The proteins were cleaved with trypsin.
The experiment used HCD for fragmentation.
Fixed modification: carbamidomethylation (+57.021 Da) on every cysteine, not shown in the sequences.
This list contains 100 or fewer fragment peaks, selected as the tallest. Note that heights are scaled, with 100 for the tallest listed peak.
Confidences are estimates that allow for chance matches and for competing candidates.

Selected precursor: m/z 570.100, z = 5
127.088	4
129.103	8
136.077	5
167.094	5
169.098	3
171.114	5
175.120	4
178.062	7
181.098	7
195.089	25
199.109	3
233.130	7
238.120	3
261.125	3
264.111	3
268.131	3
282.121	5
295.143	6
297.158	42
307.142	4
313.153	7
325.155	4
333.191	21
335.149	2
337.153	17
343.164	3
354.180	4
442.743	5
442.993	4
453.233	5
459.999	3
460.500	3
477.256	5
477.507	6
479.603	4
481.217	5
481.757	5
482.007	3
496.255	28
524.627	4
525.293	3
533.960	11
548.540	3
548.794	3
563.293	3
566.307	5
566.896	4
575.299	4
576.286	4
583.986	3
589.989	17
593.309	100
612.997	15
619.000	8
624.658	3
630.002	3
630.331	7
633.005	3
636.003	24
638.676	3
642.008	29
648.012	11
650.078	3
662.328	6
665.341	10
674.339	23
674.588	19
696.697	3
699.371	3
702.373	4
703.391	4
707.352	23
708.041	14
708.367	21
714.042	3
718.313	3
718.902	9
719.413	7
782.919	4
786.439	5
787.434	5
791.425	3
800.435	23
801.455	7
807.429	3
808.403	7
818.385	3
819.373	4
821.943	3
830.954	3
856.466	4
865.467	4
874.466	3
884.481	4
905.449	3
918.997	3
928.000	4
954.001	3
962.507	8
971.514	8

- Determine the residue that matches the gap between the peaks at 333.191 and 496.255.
  The observed gap, 163.064, agrees with the residue mass of tyrosine (Y), 163.063.

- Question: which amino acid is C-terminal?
  R, that is, arginine.

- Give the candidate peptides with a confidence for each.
    GHSAQIAKPVRPGHYPASSPTNPYGTR (confidence 99%)

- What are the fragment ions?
  - 175.120: y1
- 333.191: y3
- 496.255: y4
- 593.309: y5
- 297.158: y5^2
- 707.352: y6
- 354.180: y6^2
- 808.403: y7
- 905.449: y8
- 453.233: y8^2
- 195.089: b2
- 282.121: b3
- 481.217: b5
- 665.341: b7
- 718.902: b14^2
- 479.603: b14^3
- 800.435: b15^2
- 533.960: b15^3
- 566.307: b16^3
- 884.481: b17^2
- 589.989: b17^3
- 928.000: b18^2
- 619.000: b18^3
- 971.514: b19^2
- 648.012: b19^3
- 714.042: b21^3
- 575.299: y5-18
- 264.111: b3-18
- 335.149: b4-18
- 791.425: b15-18^2
- 918.997: b18-18^2
- 962.507: b19-18^2
- 167.094: a2
- 169.098: int. PA
- 171.114: int. PT-28
- 181.098: int. PT-18
- 199.109: int. PT
- 233.130: int. YP-28
- 261.125: int. YP
- 295.143: int. PTN-18
- 313.153: int. PTN
- 343.164: int. PASS
- 136.077: Imm-Y

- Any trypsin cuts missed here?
  None.